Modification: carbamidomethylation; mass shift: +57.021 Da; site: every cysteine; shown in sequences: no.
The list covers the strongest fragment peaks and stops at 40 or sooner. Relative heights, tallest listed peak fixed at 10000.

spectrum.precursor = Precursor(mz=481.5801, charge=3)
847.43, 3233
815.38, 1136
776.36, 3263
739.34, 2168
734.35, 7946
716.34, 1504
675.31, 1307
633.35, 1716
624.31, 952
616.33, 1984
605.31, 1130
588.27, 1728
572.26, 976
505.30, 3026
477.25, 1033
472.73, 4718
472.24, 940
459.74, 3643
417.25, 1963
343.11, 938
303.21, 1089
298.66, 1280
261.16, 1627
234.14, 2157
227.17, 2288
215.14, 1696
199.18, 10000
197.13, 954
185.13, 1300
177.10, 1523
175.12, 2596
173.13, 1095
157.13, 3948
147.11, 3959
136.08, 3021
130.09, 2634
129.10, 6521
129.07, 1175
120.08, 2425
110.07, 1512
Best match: GFKGAYDAQGTLSK
Estimated probability: 0.90
PTMs: none
Formula: C64H99N17O21
Theoretical neutral mass: 1441.7201 Da
Error: -1.2 ppm
Matched intensity: 34%
Backbone bonds with an ion: 6 of 13
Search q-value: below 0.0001
What each peak is:
120.08	imm(F)
129.10	y1-H2O
130.09	y1-NH3
136.08	imm(Y)
147.11	y1
177.10	a2
234.14	y2
505.30	y5
605.31	b12++
616.33	y6-NH3
624.31	b6
633.35	y6
739.34	b7

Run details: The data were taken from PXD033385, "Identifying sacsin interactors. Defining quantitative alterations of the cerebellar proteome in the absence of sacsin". The study covers Homo sapiens and Mus musculus. Sample details: strain: C57BL/6; material: cerebellum; genotype: wild type; extract: whole tissue lysate (8 M urea); method: Orbitrap Exploris 480. Proteolytic enzyme: trypsin. Fragmentation used: HCD.